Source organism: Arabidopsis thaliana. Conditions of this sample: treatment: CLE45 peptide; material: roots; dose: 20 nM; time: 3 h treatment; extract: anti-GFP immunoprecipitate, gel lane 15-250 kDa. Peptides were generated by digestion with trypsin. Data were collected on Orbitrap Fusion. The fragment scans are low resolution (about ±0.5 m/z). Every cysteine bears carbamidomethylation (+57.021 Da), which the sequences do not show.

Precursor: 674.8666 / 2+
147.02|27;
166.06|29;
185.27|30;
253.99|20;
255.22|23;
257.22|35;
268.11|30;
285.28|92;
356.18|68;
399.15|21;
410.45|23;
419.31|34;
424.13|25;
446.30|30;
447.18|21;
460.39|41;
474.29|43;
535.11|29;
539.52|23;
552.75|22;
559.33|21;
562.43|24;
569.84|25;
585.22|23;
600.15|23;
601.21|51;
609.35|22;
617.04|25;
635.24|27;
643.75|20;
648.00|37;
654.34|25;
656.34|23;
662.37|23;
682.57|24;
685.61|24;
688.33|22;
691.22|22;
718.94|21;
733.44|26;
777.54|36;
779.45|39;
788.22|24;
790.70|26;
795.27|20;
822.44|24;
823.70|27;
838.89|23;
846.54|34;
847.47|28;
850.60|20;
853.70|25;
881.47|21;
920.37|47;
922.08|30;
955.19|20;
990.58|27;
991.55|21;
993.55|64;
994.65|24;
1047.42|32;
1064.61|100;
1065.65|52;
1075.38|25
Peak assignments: [(147.02, "y1+ +K"), (446.30, "y4+ +SVI"), (662.37, "y6+ +SE"), (733.44, "y7+ +A"), (846.54, "y8+ +L"), (993.55, "y9+ +F"), (1064.61, "y10+ +A"), (601.21, "y11++ +H"), (285.28, "b2+ +FH"), (356.18, "b3+ +A"), (990.58, "b9+"), (257.22, "a2+"), (991.55, "b9+ 13C"), (994.65, "y9+ 13C"), (1065.65, "y10+ 13C")]
ID: FHAFLASESVIK (0.99)
Chemical formula: C64H97N15O17
Calculated mass: 1347.7187 Da
Cleavages seen: 9 of 11
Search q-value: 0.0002
Source protein: Large ribosomal subunit protein uL1x (RPL10AC, P59231)
Organism: Arabidopsis thaliana
Neutral mass: 1347.719 Da
Order not shown by the fragments: S7-E8, V10-I11